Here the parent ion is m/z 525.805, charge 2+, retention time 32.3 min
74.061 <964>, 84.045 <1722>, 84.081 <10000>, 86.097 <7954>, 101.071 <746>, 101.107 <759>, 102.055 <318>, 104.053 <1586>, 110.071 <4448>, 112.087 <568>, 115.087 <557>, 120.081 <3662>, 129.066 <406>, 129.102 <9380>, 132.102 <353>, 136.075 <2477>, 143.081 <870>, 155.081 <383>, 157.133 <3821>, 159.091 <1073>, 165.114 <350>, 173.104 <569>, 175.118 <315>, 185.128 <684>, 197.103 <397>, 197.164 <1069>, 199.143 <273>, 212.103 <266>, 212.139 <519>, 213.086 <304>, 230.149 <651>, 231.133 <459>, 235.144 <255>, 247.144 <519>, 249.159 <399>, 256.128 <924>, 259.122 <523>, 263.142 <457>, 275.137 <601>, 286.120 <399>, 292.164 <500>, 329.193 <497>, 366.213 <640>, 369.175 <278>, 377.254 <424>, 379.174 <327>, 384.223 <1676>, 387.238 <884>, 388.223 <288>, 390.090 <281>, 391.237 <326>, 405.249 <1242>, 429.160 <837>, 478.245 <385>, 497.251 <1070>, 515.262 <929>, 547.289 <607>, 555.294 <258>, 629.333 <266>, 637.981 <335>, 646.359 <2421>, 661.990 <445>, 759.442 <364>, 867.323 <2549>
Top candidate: KYIPGTKMI
Posterior probability: 99%
Monoisotopic mass: 1049.5943 Da
Matched intensity: 44%
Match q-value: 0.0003
Order not fixed by the main ion series: K1-Y2, P4-T6
Fragment matches: immonium K-NH3 at 84.081, immonium L/I at 86.097, immonium Y at 136.075, y6 at 646.359, PGTK internal at 384.223, immonium M at 104.053, b3 at 405.249, immonium T at 74.061, PGTKM internal at 515.262, PGT internal at 256.128, b3-H2O at 387.238, a1 at 101.107, b2-NH3 at 275.137, b2 at 292.164, y2 at 263.142, a3 at 377.254, y7 at 759.442, y1 at 132.102, y3 at 391.237, b3-NH3 at 388.223, y6-NH3 at 629.333

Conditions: Organism of origin: Homo sapiens. These peptides were analyzed without prior protease digestion. Acquisition instrument: Q Exactive.